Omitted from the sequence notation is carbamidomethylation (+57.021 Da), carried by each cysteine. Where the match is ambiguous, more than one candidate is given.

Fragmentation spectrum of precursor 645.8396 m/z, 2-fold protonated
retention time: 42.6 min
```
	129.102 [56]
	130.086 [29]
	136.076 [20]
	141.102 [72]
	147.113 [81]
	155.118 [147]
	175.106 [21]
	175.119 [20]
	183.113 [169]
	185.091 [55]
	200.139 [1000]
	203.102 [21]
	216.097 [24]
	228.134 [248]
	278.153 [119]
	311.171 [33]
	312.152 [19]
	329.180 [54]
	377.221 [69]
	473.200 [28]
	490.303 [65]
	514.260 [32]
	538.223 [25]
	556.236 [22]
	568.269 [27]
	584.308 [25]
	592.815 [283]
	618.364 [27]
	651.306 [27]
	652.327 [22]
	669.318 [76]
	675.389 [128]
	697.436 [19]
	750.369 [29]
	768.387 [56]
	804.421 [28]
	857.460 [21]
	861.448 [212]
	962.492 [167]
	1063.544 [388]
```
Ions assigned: {"y1-H2O": 129.102, "y1-NH3": 130.086, "y1": 147.113, "int(TT-CO)": 175.106, "int(TT-H2O)": 185.091, "a2": 200.139, "int(TT)": 203.102, "b2": 228.134, "y2": 278.153, "b3-H2O": 311.171, "b3-NH3": 312.152, "b3": 329.180, "y3": 377.221, "y4": 490.303, "y6": 618.364, "y7": 675.389, "y8": 804.421, "y9": 861.448, "y10": 962.492, "y11": 1063.544}
What it could be:
1. NITTGEGGALVMK (confidence 0.99)
Mods: none | Elemental formula: C54H95N15O19S | Monoisotopic mass: 1289.6649 Da | Mass error: -0.2 ppm | Matched intensity: 71% | Backbone bonds with an ion: 10 of 12 | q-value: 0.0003 | Measured neutral mass: 1289.665 Da | Residues whose order the peaks leave open: N1-I2, G8-A9

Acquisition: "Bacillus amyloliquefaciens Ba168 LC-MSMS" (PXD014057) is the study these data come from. The sample was prepared from Bacillus amyloliquefaciens. Experimental condition: strain: Ba168 (CGMCC 6462); material: culture supernatant proteins; medium: inorganic nitrogen medium (glucose, ammonium sulfate); time: 72 h; extract: ammonium sulfate precipitate, tryptic digest. The digesting enzyme was trypsin. MS used: Q Exactive.